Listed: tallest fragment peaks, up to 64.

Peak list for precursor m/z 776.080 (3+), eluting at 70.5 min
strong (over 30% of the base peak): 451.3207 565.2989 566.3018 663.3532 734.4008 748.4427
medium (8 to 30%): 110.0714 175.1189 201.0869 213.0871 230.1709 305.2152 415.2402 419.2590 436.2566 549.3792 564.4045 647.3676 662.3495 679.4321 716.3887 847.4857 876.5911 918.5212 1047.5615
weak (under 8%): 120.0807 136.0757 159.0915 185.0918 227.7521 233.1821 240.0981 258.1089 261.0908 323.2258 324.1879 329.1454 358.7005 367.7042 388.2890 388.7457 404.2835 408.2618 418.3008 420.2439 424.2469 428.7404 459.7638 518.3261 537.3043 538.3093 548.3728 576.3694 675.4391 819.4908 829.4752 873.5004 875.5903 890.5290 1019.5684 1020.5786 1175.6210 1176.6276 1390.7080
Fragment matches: y1 (451.3207) | b4 (734.4008) | y2 (564.4045) | cleaved tag (305.2152) | b5 (847.4857) | b4-H2O (716.3887) | b6 (918.5212) | b3 (647.3676) | y3 (679.4321) | b7 (1047.5615) | b1 (419.2590) | b2 (518.3261) | y4++ (388.7457) | y5 (890.5290) | b5-H2O (829.4752) | b8 13C (1176.6276) | a5 (819.4908) | b8 (1175.6210) | y6 13C (1020.5786) | internal AEQ (329.1454) | y6 (1019.5684) | y5-NH3 (873.5004)
Possible identities: {"[TMTpro]-NVESIAEQMENPDLK[TMTpro] at M+1": "85%"}
PTMs: a TMTpro tag on the N-terminus and a TMTpro tag on K15; Intensity explained: 34%; From protein: NAD-dependent protein deacetylase sirtuin-1 (SIRT1, Q96EB6); Residues: 587-601; Protein's organism: Homo sapiens; Residues whose order the peaks leave open: none

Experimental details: Derived from Homo sapiens. enzyme=trypsin. MS/MS fragmentation: HCD.